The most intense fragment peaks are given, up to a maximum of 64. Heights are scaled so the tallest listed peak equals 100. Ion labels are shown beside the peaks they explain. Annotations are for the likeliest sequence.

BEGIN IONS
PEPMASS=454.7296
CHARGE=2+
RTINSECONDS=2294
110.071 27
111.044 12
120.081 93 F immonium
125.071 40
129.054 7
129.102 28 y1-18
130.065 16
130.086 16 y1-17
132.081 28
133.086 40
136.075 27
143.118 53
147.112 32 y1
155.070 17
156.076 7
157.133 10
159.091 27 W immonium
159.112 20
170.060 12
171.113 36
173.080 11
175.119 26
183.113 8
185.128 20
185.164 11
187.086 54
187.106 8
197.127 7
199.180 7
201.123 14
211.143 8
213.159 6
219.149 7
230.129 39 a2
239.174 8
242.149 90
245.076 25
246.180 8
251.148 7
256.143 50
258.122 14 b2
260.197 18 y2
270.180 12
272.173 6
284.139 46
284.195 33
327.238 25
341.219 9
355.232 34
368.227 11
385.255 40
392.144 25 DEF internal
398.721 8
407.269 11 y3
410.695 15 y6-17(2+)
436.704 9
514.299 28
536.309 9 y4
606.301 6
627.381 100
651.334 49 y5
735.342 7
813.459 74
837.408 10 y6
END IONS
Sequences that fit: {"AWDEFLK": "highly likely"}
Molecular formula: C44H61N9O12; Calculated mass: 907.4440 Da; Matched intensity: 25%; Bond coverage: 6 of 6; Precursor neutral mass: 907.445 Da; Residues whose order the peaks leave open: none

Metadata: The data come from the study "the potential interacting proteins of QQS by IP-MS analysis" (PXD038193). Source organism: Arabidopsis thaliana. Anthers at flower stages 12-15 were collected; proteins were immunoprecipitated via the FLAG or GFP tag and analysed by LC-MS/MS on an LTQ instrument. Experimental condition: material: anthers; time: flower stage 12-15; genotype: QQS overexpression (35S:QQS-Flag); extract: anti-FLAG immunoprecipitation. Protease: trypsin. Setup: LTQ, HCD.